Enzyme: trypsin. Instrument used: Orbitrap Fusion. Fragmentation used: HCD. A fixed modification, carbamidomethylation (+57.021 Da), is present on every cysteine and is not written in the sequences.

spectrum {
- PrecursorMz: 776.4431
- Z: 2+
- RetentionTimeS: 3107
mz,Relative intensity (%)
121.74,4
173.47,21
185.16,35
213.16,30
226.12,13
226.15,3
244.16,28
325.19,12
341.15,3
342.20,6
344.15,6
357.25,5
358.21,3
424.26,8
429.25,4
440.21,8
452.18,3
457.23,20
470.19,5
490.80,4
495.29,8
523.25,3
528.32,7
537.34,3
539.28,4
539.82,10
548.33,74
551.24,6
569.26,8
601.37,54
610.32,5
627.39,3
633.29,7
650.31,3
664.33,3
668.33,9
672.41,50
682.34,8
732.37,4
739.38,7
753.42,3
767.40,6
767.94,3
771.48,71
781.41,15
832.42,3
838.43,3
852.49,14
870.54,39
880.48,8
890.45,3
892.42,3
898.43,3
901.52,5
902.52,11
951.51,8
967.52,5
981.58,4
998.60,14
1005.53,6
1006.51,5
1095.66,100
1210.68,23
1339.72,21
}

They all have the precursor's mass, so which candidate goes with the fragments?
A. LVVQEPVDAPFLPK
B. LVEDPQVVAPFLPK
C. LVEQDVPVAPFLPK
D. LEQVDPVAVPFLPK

The answer is B.

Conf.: 99%
Peaks accounted for: a2 = 185.16, b2 = 213.16, internal-PQ = 226.12, y2-H2O = 226.15, y2 = 244.16, internal-PQV = 325.19, internal-DPQ = 341.15, b3 = 342.20, internal-VED = 344.15, y3 = 357.25, internal-PFL = 358.21, internal-PQVV = 424.26, internal-APFL = 429.25, internal-DPQV = 440.21, b4 = 457.23, internal-EDPQ = 470.19, internal-PQVVA = 495.29, y10-NH3^2 = 539.82, y10^2 = 548.33, y5 = 601.37, b6-H2O = 664.33, y6 = 672.41, b6 = 682.34, a7 = 753.42, parent-NH3^2 = 767.94, y7 = 771.48, b7 = 781.41, y8 = 870.54, b8 = 880.48, b9 = 951.51, y9-NH3 = 981.58, y9 = 998.60, y10 = 1095.66, y11 = 1210.68, y12 = 1339.72